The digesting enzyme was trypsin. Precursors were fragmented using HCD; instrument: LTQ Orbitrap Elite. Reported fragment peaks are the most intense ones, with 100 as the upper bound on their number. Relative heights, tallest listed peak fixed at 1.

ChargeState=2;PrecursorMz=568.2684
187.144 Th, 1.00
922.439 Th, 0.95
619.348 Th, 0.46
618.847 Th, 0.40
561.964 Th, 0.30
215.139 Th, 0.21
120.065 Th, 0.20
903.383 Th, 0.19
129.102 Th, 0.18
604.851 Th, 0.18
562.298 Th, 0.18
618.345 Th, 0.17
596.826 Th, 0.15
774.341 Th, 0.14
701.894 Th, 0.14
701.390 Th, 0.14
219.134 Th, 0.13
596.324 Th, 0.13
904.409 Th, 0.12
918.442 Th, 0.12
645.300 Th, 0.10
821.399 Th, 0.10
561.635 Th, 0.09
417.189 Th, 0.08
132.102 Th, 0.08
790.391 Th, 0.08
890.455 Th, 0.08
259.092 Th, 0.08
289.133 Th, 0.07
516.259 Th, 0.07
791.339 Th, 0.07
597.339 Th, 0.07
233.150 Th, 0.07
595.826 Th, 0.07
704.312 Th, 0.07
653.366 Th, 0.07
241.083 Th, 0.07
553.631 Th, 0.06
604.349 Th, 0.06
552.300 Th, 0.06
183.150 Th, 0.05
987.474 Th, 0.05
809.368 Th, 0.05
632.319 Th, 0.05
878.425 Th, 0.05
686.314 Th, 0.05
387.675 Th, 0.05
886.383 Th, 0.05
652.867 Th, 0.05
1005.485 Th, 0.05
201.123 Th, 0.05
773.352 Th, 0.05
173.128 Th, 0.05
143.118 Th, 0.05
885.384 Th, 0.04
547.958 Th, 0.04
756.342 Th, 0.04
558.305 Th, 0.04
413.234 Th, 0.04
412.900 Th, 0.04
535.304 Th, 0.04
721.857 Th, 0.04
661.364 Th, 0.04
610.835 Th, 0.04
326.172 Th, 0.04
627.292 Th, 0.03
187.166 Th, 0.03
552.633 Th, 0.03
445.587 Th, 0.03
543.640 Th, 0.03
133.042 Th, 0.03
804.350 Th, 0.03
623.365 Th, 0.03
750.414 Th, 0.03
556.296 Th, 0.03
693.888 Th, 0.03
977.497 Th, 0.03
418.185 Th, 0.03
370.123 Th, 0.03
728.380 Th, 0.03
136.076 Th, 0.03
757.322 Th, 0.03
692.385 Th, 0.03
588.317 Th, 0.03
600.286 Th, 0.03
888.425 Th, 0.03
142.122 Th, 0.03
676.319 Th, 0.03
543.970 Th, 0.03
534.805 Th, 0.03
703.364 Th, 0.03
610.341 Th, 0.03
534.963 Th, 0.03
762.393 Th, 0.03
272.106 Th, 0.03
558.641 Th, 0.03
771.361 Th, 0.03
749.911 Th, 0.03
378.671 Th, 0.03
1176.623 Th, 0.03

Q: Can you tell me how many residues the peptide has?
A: Length: 9 residues.

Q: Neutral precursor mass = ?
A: 1134.522 Da, calculated as (m/z − 1.00728) × 2.

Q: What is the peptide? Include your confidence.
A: C[Carbamidomethyl]KQVEEELT (98%)

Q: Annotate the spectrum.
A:
120.07	y1
133.04	a1
215.14	y2-H2O
233.15	y2
272.11	b2-NH3
289.13	b2
378.67	b6-H2O(2+)
387.68	b6(2+)
417.19	b3
516.26	b4
627.29	b5-H2O
645.30	b5
756.34	b6-H2O
757.32	b6-NH3
774.34	b6
885.38	b7-H2O
886.38	b7-H2O iso1
903.38	b7